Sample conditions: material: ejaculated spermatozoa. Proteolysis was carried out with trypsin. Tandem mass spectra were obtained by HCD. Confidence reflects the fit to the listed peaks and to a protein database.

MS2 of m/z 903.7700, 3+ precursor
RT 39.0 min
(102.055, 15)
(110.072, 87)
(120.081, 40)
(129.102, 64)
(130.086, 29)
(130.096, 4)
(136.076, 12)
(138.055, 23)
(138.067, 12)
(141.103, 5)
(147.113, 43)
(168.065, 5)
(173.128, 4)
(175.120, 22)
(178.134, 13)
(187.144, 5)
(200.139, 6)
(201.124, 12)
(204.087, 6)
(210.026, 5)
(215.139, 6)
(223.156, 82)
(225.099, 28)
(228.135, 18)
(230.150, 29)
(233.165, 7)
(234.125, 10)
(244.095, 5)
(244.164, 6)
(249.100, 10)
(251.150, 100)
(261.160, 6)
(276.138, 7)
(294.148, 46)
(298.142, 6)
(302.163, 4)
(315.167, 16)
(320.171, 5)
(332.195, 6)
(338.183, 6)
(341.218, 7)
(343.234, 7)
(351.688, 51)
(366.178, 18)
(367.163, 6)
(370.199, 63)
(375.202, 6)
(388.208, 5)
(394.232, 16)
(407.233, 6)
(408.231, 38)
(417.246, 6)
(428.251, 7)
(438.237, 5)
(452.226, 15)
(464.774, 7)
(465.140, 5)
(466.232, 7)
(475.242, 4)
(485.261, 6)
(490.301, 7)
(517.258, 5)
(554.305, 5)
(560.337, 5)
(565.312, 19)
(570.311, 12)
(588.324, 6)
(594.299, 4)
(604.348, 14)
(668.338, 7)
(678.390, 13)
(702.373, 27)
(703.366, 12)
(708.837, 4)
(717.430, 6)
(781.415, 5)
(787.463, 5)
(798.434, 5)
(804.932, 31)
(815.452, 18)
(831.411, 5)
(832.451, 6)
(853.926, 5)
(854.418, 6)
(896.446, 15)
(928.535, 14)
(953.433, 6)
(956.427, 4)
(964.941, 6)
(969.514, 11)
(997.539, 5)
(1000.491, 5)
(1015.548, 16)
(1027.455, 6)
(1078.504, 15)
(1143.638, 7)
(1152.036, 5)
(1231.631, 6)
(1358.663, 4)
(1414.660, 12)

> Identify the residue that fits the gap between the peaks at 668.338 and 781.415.
The spacing comes out at 113.077. That corresponds to leucine or isoleucine (L/I), residue mass 113.084.

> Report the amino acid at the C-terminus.
Lysine, symbol K.

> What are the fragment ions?
y1+ +K 147.113
y2+ +M(ox) 294.148
y3+ +L 407.233
y4+ +F 554.305
y5+ +N 668.338
y6+ +I 781.415
y7+ +D 896.446
y8++ +H 517.258
b2+ +HL 251.150
b3+ +H 388.208
b4+ +S 475.242
b5+ +L 588.324
b6+ +N 702.373
b6++ 351.688
b7+ +L 815.452
b7++ 408.231
b8+ +L 928.535
b8++ 464.774
b11+ +SSE 1231.631
b18++ 964.941
b20++ +IN 1078.504
b21++ +F 1152.036
y1-H2O+ 129.102
y1-NH3+ 130.086
y2-CH4SO+ 230.150
y2-H2O+ 276.138
y3-CH4SO+ 343.234
y4-CH4SO+ 490.301
y5-CH4SO+ 604.348
y6-CH4SO+ 717.430
y7-CH4SO+ 832.451
y8-CH4SO+ 969.514
y8-CH4SO++ 485.261
y13-CH4SO+ 1414.660
b3-H2O+ 370.199
b5-H2O+ 570.311
b7-NH3+ 798.434
b18-NH3++ 956.427
a2+ 223.156
a7+ 787.463
internal-SL-CO 173.128
internal-LN-CO 200.139
internal-SL 201.124
internal-HS 225.099
internal-LN 228.135
internal-FL-CO 233.165
internal-EGG 244.095
internal-FL 261.160
internal-SLN 315.167
internal-LHS-H2O 320.171
internal-LHS 338.183
internal-LNL 341.218
internal-HDI 366.178
internal-INF 375.202
internal-SLNL 428.251
internal-HSLN 452.226
imm E 102.055
imm H 110.072
imm F 120.081

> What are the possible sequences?
1. HLHSLNLLSSEGGSDEHDINFLM(ox)K, probability 0.99

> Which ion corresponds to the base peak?
m/z 251.150: b2+, the first 2 residues (HL), charge 1+.

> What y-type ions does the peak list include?
y1, y2, y3, y4, y5, y6, y7 and y8.